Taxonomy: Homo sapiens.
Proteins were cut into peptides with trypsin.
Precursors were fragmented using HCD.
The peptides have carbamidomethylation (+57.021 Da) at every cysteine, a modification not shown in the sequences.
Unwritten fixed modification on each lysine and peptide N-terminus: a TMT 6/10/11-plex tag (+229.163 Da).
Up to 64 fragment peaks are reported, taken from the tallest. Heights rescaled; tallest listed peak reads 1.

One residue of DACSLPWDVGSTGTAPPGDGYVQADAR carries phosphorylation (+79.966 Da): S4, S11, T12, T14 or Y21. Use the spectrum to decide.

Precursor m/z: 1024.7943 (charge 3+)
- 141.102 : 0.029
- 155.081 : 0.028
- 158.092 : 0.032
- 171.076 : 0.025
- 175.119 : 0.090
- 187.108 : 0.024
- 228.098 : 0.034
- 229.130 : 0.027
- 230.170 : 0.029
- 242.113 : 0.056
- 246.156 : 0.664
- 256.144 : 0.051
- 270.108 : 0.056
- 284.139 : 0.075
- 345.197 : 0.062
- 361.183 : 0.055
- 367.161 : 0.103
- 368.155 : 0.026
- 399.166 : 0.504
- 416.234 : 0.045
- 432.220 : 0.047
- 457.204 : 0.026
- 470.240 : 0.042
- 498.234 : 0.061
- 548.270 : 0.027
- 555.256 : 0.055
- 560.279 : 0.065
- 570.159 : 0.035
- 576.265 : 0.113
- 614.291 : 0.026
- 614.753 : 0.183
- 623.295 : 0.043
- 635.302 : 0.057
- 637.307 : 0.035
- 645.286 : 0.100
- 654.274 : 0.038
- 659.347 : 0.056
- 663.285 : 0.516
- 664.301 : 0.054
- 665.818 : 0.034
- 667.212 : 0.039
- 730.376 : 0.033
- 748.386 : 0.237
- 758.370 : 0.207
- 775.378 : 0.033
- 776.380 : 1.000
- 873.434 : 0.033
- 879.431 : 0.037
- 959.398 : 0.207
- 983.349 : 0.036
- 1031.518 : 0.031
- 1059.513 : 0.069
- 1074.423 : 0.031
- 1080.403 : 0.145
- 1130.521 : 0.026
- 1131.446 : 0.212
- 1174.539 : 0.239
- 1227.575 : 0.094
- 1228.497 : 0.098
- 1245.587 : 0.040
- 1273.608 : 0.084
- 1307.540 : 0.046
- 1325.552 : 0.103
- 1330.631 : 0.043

The modification resides on Y21; written in full, DACSLPWDVGSTGTAPPGDGY[Phospho]VQADAR. For y11++ at 614.753, y8+ at 959.398 and y10+ at 1131.446, Y21 gives a match and placement on T14 gives none. Agreement with y11++ at 614.753, y8+ at 959.398 and y10+ at 1131.446 is found for Y21 but not for T12. When tested against y11++ at 614.753, y8+ at 959.398 and y10+ at 1131.446, the placement at Y21 holds and the placement at S11 does not.

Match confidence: confident
Peak identities: 175.12 y1+ | 246.16 y2+ | 361.18 y3+ | 432.22 y4+ | 560.28 y5+ | 659.35 y6+ | 959.40 y8+ | 1074.42 y9+ | 1131.45 y10+ | 1228.50 y11+ | 614.75 y11++ | 1325.55 y12+ | 345.20 b1+ | 416.23 b2+ | 576.27 b3+ | 776.38 b5+ | 873.43 b6+ | 1059.51 b7+ | 1174.54 b8+ | 1273.61 b9+ | 1330.63 b10+ | 158.09 y1-NH3+ | 229.13 y2-NH3+ | 1307.54 y12-H2O+ | 654.27 y12-H2O++ | 645.29 b4-H2O+ | 758.37 b5-H2O+ | 548.27 a3+ | 748.39 a5+ | 1031.52 a7+ | 155.08 PG internal | 256.14 PW-CO internal | 270.11 PGD internal | 284.14 PW internal | 367.16 PPGD internal | 399.17 PWD internal | 498.23 PWDV internal | 555.26 PWDVG internal | 570.16 PGDGY[Phospho] internal | 667.21 PPGDGY[Phospho] internal | 230.17 cleaved tag